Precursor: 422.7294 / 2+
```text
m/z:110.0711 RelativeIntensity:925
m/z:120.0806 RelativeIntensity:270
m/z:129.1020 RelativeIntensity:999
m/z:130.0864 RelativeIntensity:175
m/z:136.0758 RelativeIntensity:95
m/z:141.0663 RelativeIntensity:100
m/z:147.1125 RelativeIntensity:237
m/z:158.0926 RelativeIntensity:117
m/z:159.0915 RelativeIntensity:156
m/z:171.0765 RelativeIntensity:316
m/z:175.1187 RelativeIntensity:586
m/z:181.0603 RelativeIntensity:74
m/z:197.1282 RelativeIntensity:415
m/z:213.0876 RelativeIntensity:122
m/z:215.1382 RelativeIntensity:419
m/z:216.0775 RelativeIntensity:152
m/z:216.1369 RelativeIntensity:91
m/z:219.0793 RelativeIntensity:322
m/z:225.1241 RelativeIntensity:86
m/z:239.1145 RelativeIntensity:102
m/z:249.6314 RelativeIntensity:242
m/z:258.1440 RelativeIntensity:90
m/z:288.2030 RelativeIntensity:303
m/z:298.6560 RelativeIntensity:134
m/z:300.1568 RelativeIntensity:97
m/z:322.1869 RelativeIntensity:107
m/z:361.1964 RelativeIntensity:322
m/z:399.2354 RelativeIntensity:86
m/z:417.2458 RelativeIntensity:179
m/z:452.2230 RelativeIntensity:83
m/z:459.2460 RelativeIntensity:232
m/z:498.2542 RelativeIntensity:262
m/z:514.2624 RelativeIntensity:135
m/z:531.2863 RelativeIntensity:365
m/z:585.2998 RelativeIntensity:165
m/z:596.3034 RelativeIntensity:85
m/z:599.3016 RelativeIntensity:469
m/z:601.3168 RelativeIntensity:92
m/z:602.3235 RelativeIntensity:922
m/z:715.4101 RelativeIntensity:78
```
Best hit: ELANEIR - moderate / ELANELR - very low
Observed mass: 843.444 Da
Fragment matches for the first candidate: 158.09 -> y1-NH3, 175.12 -> y1, 215.14 -> a2, 225.12 -> b2-H2O, 288.20 -> y2, 399.24 -> y3-H2O, 417.25 -> y3, 514.26 -> y4-NH3, 531.29 -> y4, 585.30 -> y5-NH3, 602.32 -> y5, 715.41 -> y6

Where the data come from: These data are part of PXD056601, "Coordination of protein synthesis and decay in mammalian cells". Organism of origin: Mus musculus. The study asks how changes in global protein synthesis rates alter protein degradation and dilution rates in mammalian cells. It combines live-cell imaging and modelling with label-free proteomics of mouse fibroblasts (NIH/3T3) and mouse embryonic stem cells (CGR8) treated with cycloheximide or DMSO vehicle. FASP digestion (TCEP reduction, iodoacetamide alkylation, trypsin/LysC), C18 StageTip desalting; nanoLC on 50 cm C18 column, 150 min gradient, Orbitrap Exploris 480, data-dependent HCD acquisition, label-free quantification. Digestion protease: trypsin. MS/MS on Orbitrap Exploris 480, fragmentation by HCD.